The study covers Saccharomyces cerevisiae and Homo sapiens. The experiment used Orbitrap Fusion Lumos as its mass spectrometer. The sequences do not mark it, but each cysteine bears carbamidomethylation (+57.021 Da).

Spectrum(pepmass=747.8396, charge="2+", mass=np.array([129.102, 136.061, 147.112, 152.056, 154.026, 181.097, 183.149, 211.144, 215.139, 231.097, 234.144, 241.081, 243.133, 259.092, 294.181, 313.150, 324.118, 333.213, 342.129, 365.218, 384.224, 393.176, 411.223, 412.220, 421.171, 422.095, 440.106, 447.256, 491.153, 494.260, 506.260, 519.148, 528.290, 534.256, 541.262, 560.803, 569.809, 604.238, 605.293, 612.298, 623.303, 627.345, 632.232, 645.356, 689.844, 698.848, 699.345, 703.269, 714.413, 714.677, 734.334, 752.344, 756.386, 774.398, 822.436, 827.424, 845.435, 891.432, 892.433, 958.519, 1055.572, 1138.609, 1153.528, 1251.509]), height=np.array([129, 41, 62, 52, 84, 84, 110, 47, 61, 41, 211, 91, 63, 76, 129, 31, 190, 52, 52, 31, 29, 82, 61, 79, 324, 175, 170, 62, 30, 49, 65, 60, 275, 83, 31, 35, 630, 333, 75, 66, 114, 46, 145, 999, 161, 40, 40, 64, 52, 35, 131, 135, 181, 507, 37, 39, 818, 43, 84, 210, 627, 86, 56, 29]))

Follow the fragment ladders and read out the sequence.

The 2+ precursor ion, m/z 747.8396, has neutral mass 1493.665 Da.

Series: y; read from: C-terminus; start: water plus a proton (19.018):
y1 147.112: +128.094 = K
y2 234.144: +87.032 = S
y3 333.213: +99.069 = V
y4 447.256: +114.043 = N
y6 645.356: +198.100 = a mass that would fit P + T
y7 774.398: +129.042 = E
y8 845.435: +71.037 = A
y9 958.519: +113.084 = L/I
y10 1055.572: +97.053 = P
Subtracting the last y ion from MH+: 439.10 = a gap, left open

b fragments, read from the N-terminus, starting with one proton (1.007):
b2 259.092: +258.085 = possibly E + E
b3 440.106: +181.014 = T(+79.97)

Reading, N- to C-terminus: (258.085 Da)T[Phospho]PLAE(198.100 Da)NVSK (unresolved stretches are given as masses). Read L as L or I.

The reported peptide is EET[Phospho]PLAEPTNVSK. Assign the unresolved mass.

- EE: calculated 258.085, observed 258.085
- PT: calculated 198.100, observed 198.100
Peptide mass: 1493.665 Da (calculated).

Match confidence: near certain
Annotation:
m/z 645.356: y6
m/z 845.435: y8
m/z 569.809: y11-H3PO4++
m/z 1055.572: y10
m/z 774.398: y7
m/z 528.290: y10++
m/z 234.144: y2
m/z 958.519: y9
m/z 756.386: y7-H2O
m/z 422.095: b3-H2O
m/z 440.106: b3
m/z 632.232: b5-H2O
m/z 752.344: b7-H3PO4
m/z 129.102: y1-H2O
m/z 623.303: b6-H3PO4
m/z 183.149: int PL-CO
m/z 241.081: b2-H2O
m/z 1138.609: y11-H3PO4
m/z 412.220: int PTNV
m/z 259.092: b2
m/z 703.269: b6-H2O
m/z 447.256: y4
m/z 147.112: y1
m/z 411.223: int PLAE
m/z 519.148: b4-H2O
m/z 333.213: y3
m/z 342.129: b3-H3PO4
m/z 211.144: int PL
m/z 627.345: y6-H2O
m/z 231.097: a2
m/z 699.345: precursor-H3PO4++ iso1
m/z 698.848: precursor-H3PO4++
m/z 827.424: y8-H2O
m/z 313.150: int PTN